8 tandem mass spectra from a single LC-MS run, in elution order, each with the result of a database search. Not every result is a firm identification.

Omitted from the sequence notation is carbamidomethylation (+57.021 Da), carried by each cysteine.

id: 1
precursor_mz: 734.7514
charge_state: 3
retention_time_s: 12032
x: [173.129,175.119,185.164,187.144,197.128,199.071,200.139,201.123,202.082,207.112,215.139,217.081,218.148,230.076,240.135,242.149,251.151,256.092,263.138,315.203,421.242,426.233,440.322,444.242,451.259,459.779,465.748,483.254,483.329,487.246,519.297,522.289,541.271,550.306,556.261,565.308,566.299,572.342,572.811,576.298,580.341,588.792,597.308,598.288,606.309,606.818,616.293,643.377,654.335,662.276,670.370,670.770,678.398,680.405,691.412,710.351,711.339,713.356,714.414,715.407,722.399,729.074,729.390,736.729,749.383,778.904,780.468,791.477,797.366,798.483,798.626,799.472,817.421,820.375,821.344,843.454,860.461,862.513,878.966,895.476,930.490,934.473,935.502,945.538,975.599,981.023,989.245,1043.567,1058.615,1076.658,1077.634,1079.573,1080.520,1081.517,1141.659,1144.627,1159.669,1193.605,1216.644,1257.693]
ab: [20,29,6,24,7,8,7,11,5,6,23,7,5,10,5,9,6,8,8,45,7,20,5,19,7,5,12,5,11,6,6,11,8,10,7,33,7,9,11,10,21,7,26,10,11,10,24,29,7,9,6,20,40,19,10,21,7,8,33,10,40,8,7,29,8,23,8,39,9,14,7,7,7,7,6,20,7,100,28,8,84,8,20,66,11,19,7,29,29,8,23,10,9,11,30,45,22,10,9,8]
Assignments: IT-CO internal 187.144 | IT-H2O internal 197.128 | SE-H2O internal 199.071 | y2-H2O 200.139 | y2-NH3 201.123 | IT internal 215.139 | SE internal 217.081 | y2 218.148 | LGA internal 242.149 | y3 315.203 | y4-H2O 426.233 | y4 444.242 | y9++ 465.748 | b5 483.329 | y10++ 522.289 | y5 572.342 | y11++ 572.811 | b11++ 580.341 | y6 643.377 | b13++ 680.405 | y7 714.414 | prec-NH3+++ 729.074 | b8-H2O 780.468 | b8 798.483 | y8 843.454 | y16++ 860.461 | y9 930.490 | b18-H2O++ 935.502 | b9 945.538 | y19++ 981.023 | y10 1043.567 | b10 1058.615 | b11-H2O 1141.659 | y11 1144.627 | b11 1159.669 | y12 1257.693
Suggested sequence: KLGALLDSFITISEAAKEPAK (prob. 0.99)
Chemical formula: C100H168N24O31; Theoretical neutral mass: 2201.2307 Da; Bonds covered: 14 of 20; Precursor neutral mass: 2201.232 Da

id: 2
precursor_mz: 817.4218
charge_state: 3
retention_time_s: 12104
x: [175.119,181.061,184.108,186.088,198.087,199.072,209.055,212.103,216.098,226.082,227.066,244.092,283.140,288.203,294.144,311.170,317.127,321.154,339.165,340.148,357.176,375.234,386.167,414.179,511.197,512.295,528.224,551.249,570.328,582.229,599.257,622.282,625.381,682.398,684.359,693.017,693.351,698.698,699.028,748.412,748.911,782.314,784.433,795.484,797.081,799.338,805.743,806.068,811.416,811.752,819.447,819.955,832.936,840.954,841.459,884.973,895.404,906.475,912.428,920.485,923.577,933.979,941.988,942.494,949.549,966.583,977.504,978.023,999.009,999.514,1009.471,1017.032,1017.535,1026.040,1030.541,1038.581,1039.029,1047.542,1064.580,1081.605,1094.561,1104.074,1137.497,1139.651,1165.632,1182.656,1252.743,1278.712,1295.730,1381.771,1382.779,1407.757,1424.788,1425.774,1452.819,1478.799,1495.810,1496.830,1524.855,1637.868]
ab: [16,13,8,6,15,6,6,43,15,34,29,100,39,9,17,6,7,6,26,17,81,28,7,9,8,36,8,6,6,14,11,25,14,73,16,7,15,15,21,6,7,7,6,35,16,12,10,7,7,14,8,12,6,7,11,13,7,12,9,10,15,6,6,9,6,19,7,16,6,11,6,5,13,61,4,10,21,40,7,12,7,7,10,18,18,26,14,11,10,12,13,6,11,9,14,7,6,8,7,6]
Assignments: y1 175.119 | PN-CO internal 184.108 | NA internal 186.088 | PN internal 212.103 | a2 216.098 | b2-H2O 226.082 | b2-NH3 227.066 | b2 244.092 | PNA internal 283.140 | y2 288.203 | NAM internal 317.127 | b3-H2O 339.165 | b3-NH3 340.148 | b3 357.176 | y3 375.234 | NAAE internal 386.167 | PNAM internal 414.179 | y4 512.295 | PNAMN internal 528.224 | b5-NH3 551.249 | PNAMNA internal 599.257 | b6-NH3 622.282 | y5 625.381 | y6 682.398 | y19+++ 698.698 | y19+++ isotope 699.028 | y13++ 748.412 | y13++ isotope 748.911 | y7 795.484 | prec-H2O+++ 811.416 | prec-NH3+++ 811.752 | y15++ 840.954 | y15++ isotope 841.459 | y16++ 906.475 | y17++ 941.988 | y17++ isotope 942.494 | y8-NH3 949.549 | y8 966.583 | y18++ 999.009 | y18++ isotope 999.514 | y19-NH3++ 1039.029 | y19++ 1047.542 | y9-NH3 1064.580 | y9 1081.605 | y20++ 1104.074 | b11-H2O 1137.497 | y10-NH3 1165.632 | y10 1182.656 | y11-NH3 1278.712 | y11 1295.730 | y12-NH3 1407.757 | y12 1424.788 | y13-NH3 1478.799 | y13 1495.810
Suggested sequence: QDLPNAMNAAEITDK(+43.01)LGLHSLR (prob. 0.99)
Chemical formula: C103H172N32O35S; Theoretical neutral mass: 2449.2384 Da; Bonds covered: 19 of 21; Precursor neutral mass: 2449.244 Da

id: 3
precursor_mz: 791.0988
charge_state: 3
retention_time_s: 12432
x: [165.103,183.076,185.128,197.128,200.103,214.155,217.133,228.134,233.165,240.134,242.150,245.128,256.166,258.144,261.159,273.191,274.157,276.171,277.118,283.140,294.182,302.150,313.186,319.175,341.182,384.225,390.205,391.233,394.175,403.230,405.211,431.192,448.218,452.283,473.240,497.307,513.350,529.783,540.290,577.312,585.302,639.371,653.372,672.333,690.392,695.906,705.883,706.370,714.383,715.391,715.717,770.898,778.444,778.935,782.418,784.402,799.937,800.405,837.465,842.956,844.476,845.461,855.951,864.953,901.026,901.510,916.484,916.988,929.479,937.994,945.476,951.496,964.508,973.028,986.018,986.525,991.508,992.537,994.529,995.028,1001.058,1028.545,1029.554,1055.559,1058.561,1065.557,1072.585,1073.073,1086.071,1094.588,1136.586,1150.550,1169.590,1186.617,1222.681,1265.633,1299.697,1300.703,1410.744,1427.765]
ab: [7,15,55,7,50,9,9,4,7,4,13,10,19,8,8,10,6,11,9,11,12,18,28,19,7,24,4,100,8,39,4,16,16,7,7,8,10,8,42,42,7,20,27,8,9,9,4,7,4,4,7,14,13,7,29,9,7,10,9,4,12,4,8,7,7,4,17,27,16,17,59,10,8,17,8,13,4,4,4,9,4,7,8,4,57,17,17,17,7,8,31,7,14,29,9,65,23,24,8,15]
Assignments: b2 185.128 | b3 256.166 | y2-NH3 258.144 | IAQ internal 313.186 | b4 384.225 | LFE internal 390.205 | y4 403.230 | QLY internal 405.211 | FEK(+43.01) internal 448.218 | y8++ 473.240 | b5 497.307 | y9++ 529.783 | y5 540.290 | y10-NH3++ 585.302 | y6 653.372 | y12-NH3++ 705.883 | y12++ 714.383 | y7 782.418 | y13++ 799.937 | y14-NH3++ 855.951 | b15++ 916.484 | b15++ isotope 916.988 | y15-NH3++ 929.479 | y15++ 937.994 | y8 945.476 | y16-NH3++ 986.018 | y16-NH3++ isotope 986.525 | y16++ 994.529 | y16++ isotope 995.028 | b9-NH3 1055.559 | y9 1058.561 | b9 1072.585 | y10-NH3 1169.590 | y10 1186.617 | y11 1299.697 | y11 isotope 1300.703 | y12-NH3 1410.744 | y12 1427.765
Suggested sequence: AIAQLFEK(+43.01)QLQLYEIHGAQK (prob. 0.98)
Chemical formula: C108H171N29O31; Theoretical neutral mass: 2370.2696 Da; Bonds covered: 14 of 19; Precursor neutral mass: 2370.275 Da

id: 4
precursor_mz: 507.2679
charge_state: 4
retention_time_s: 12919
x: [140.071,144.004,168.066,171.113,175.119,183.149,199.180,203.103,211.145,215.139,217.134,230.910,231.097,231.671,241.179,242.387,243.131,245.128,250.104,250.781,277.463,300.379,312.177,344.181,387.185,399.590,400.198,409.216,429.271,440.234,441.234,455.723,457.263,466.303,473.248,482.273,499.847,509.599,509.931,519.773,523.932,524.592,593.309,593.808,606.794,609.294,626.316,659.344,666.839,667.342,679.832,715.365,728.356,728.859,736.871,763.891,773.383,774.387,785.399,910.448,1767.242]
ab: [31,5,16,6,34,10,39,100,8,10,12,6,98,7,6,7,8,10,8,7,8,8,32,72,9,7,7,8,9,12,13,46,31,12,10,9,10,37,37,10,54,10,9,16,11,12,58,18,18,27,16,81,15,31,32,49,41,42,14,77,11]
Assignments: y1 175.119 | y2 312.177 | b3 387.185 | y3 440.234 | y6++ 455.723 | y11+++ 509.599 | y11+++ isotope 509.931 | y7++ 519.773 | y8++ 593.309 | y4-NH3 609.294 | y4 626.316 | y9++ 666.839 | y9++ isotope 667.342 | y10++ 715.365 | y11++ 763.891 | y5 773.383 | y5 isotope 774.387 | b12-NH3++ 785.399 | y6 910.448
Suggested sequence: (+43.01)-TEILPPFFKHFWQHR (prob. 0.99)
Chemical formula: C99H136N26O21; Theoretical neutral mass: 2025.0373 Da; Bonds covered: 12 of 14; Precursor neutral mass: 2025.042 Da

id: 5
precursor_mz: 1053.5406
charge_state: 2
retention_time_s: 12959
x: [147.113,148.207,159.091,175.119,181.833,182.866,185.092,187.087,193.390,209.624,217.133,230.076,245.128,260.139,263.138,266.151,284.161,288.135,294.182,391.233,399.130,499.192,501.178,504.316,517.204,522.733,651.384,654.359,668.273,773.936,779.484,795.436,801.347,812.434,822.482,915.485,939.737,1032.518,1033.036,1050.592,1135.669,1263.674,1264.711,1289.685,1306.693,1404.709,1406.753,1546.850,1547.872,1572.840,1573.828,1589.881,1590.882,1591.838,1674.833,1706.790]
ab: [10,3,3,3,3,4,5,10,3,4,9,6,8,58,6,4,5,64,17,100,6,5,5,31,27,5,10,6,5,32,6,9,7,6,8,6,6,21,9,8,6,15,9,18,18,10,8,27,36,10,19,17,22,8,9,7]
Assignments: y1 147.113 | immonium W 159.091 | PS internal 185.092 | PF-CO internal 217.133 | ND internal 230.076 | PF internal 245.128 | a2 260.139 | PSV-H2O internal 266.151 | PSV internal 284.161 | b2 288.135 | y2 294.182 | y3 391.233 | b4-H2O 499.192 | y4 504.316 | b4 517.204 | y5 651.384 | y13++ 795.436 | y6 822.482 | y8 1050.592 | y10-NH3 1289.685 | y10 1306.693 | y13-NH3 1572.840 | y13 1589.881 | y13 isotope 1590.882
Suggested sequence: TWNDPSVQQDIK(+43.01)FLPFK (prob. 0.99)
Chemical formula: C98H144N24O28; Theoretical neutral mass: 2105.0582 Da; Bonds covered: 10 of 16; Precursor neutral mass: 2105.067 Da

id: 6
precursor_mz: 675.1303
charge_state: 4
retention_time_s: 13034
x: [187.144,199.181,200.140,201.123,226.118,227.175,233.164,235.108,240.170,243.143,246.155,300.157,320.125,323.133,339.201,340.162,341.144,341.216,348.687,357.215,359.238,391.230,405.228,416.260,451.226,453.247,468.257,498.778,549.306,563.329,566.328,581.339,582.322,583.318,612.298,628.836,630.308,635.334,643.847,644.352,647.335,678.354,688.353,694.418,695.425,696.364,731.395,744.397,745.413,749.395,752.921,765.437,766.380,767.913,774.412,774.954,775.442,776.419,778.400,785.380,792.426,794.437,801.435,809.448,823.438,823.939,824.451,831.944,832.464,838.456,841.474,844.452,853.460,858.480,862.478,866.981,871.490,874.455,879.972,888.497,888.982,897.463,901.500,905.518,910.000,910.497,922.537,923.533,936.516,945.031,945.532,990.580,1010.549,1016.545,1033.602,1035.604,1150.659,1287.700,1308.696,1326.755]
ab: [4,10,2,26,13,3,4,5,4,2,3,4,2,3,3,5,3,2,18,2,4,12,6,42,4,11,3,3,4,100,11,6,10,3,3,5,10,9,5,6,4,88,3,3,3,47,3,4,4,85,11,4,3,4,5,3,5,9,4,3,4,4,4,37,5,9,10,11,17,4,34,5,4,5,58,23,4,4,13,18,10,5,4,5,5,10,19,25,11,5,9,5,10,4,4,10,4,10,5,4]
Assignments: LL-CO internal 199.181 | a2 201.123 | PQ internal 226.118 | LL internal 227.175 | y2 246.155 | LAD internal 300.157 | DFG internal 320.125 | b3-H2O 339.201 | PQN internal 340.162 | NLL internal 341.216 | b6++ 348.687 | b3 357.215 | y3 359.238 | b7++ 405.228 | y4 416.260 | PQNL internal 453.247 | KPQN internal 468.257 | y5 563.329 | PQNLL internal 566.328 | b5 582.322 | y12-NH3++ 644.352 | y6 678.354 | b6 696.364 | y7 749.395 | b14-NH3++ 767.913 | b14++ 776.419 | b7-NH3 792.426 | b7 809.448 | y15-NH3++ 823.438 | b15-NH3++ 824.451 | y15++ 831.944 | y8-H2O 844.452 | y8 862.478 | y16-NH3++ 879.972 | y16++ 888.497 | b8-NH3 905.518 | b16-NH3++ 910.000 | b16-NH3++ isotope 910.497 | b8 922.537 | y17-NH3++ 936.516 | y17++ 945.031 | y17++ isotope 945.532 | y9-NH3 1016.545 | b9 1035.604 | b10 1150.659 | y12-NH3 1287.700
Suggested sequence: DLKPQNLLIDDKGTIK(+43.01)LADFGLAR (prob. 0.90); DLKPQNLLIDDK(+43.01)GTIKLADFGLAR (prob. 0.10)
Same sequence; the site is what is uncertain.
Chemical formula: C120H201N33O37; Theoretical neutral mass: 2696.4861 Da; Bonds covered: 15 of 23; Precursor neutral mass: 2696.492 Da

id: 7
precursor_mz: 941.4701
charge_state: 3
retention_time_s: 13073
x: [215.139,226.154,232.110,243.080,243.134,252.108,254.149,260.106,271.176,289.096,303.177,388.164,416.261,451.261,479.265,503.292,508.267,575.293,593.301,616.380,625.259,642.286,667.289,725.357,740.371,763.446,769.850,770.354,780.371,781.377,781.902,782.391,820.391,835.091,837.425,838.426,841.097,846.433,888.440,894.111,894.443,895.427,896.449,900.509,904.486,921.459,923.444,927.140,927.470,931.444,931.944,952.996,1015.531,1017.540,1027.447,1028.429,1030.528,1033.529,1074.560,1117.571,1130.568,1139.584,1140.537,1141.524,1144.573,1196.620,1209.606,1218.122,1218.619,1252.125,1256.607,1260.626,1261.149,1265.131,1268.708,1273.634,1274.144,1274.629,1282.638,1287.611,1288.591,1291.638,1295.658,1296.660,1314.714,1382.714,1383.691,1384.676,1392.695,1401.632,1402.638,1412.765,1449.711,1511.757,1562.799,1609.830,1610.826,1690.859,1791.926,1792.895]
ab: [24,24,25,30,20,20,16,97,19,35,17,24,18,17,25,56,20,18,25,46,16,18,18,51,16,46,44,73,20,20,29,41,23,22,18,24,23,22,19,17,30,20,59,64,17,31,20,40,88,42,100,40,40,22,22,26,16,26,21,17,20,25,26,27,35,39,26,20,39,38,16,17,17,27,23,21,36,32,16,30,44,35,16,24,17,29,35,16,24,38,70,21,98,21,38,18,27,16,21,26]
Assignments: a2 232.110 | b2 260.106 | y2 303.177 | b3 388.164 | y3 416.261 | y4 503.292 | y8++ 508.267 | y5 616.380 | y12++ 725.357 | y6 763.446 | y13++ 781.902 | y14-NH3++ 837.425 | b16-H2O++ 895.427 | y15++ 896.449 | y7 900.509 | y16++ 952.996 | y8 1015.531 | y19-NH3++ 1130.568 | y9 1144.573 | y21-NH3++ 1209.606 | y21++ 1218.122 | y21++ isotope 1218.619 | b22++ 1260.626 | y10-H2O 1273.634 | y10-NH3 1274.629 | y10 1291.638 | y11 1392.695 | y12 1449.711 | y13 1562.799 | y14 1690.859 | y15 1791.926
Suggested sequence: VCQGTSNK(+43.01)LTQLGTFEDHFLSLQR (prob. 0.65); (+43.01)-VCQGTSNKLTQLGTFEDHFLSLQR (prob. 0.35)
Same sequence; the site is what is uncertain.
Precursor neutral mass: 2821.388 Da
Another precursor seems to contribute: ELVHNFLMDLCCSLK [z=2] - b2 243.134 | b4 479.265 | b5 593.301 | y5 667.289 | b6 740.371 | y6 780.371

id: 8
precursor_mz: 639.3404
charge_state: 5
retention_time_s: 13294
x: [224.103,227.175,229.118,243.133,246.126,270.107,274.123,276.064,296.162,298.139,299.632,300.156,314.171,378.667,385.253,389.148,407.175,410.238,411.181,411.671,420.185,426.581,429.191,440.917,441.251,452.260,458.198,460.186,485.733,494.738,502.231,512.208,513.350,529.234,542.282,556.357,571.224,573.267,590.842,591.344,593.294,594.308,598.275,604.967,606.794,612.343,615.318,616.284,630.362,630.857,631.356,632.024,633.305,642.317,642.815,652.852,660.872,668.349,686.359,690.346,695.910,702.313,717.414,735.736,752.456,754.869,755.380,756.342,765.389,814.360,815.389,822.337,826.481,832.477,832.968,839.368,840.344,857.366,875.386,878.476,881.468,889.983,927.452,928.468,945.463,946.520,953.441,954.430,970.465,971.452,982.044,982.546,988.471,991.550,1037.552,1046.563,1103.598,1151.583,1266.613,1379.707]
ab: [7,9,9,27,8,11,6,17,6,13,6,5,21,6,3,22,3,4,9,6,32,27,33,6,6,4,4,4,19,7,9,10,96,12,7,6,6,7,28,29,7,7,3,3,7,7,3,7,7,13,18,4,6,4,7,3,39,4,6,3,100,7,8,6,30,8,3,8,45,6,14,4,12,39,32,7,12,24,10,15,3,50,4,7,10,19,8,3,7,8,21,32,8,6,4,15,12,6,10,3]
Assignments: LL internal 227.175 | LD internal 229.118 | LE internal 243.133 | CI-CO internal 246.126 | b2-NH3 270.107 | CI internal 274.123 | DC internal 276.064 | PPT internal 296.162 | b6-H2O++ 299.632 | ALD internal 300.156 | LEA internal 314.171 | b8-H2O++ 378.667 | y3 385.253 | LDC internal 389.148 | y11+++ 426.581 | b9-H2O++ 429.191 | PPTR internal 452.260 | b4 458.198 | ALDC internal 460.186 | b10-H2O++ 485.733 | b10++ 494.738 | LDCI internal 502.231 | b5-NH3 512.208 | y4 513.350 | b5 529.234 | b11-H2O++ 542.282 | y10++ 590.842 | y10++ isotope 591.344 | b12-H2O++ 606.794 | y11-H2O++ 630.362 | y11-NH3++ 630.857 | y16+++ 631.356 | b13-H2O++ 642.317 | b13-NH3++ 642.815 | y12++ 695.910 | y19+++ 735.736 | y13++ 752.456 | y7 826.481 | y14++ 832.477 | b9-H2O 857.366 | b9 875.386 | y15-NH3++ 881.468 | y15++ 889.983 | y16++ 946.520 | b10-H2O 970.465 | b10-NH3 971.452 | y17++ 982.044 | y17++ isotope 982.546 | b10 988.471 | y18-H2O++ 1037.552 | y18++ 1046.563
Suggested sequence: (+43.01)-KDGNASGTTLLEALDCILPPTRPTDKPLR (prob. 0.99)
Chemical formula: C136H230N40O46S; Theoretical neutral mass: 3191.6609 Da; Bonds covered: 16 of 28; Precursor neutral mass: 3191.666 Da

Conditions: Sample source (organism): Homo sapiens. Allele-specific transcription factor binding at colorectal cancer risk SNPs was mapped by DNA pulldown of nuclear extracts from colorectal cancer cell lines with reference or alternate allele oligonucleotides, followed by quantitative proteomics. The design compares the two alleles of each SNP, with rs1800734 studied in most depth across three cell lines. Experimental condition: strain: LoVo. Proteolysis was carried out with trypsin. MS2 fragmentation method: HCD.